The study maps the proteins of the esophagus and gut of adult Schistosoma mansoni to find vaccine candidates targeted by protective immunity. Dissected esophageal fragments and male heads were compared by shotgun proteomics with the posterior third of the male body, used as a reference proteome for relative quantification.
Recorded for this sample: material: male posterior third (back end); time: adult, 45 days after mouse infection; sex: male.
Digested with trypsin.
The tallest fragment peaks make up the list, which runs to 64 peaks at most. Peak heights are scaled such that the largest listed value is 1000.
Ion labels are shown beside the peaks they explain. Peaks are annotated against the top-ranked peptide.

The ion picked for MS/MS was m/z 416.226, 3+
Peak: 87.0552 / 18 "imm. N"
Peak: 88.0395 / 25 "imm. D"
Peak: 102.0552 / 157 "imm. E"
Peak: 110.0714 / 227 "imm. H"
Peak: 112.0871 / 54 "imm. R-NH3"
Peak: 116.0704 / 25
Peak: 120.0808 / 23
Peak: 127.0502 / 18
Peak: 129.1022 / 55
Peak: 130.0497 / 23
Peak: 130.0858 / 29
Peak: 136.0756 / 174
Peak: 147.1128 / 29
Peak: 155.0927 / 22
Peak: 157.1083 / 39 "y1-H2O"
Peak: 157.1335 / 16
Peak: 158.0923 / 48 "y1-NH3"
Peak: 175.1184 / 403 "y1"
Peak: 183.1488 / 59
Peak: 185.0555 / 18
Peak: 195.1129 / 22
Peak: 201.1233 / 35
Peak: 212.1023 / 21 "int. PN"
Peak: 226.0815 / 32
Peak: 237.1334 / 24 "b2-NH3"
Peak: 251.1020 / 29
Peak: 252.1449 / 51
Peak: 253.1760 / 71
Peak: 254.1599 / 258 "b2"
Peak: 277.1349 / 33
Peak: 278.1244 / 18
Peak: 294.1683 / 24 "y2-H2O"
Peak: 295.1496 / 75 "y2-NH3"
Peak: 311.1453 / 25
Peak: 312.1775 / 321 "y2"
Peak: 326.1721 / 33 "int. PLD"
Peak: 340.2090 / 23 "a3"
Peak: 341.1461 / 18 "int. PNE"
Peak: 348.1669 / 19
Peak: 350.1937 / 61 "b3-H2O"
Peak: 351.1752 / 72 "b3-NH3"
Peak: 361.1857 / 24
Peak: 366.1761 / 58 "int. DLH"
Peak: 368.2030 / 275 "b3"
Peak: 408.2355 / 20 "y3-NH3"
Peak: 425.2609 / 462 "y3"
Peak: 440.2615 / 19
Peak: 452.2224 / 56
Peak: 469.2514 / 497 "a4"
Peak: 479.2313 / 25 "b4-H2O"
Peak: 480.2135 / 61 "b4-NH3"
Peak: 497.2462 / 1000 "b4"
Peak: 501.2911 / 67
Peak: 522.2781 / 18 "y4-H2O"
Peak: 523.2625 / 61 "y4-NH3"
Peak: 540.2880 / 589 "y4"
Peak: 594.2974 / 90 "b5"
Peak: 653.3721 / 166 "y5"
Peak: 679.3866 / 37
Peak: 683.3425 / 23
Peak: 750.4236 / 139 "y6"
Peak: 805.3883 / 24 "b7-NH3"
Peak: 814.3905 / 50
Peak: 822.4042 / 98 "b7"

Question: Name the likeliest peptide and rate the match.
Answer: RPNEPLDLHR - 0.99

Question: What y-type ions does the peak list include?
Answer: y1, y2, y3, y4, y5 and y6.

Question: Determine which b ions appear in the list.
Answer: b2, b3, b4, b5 and b7.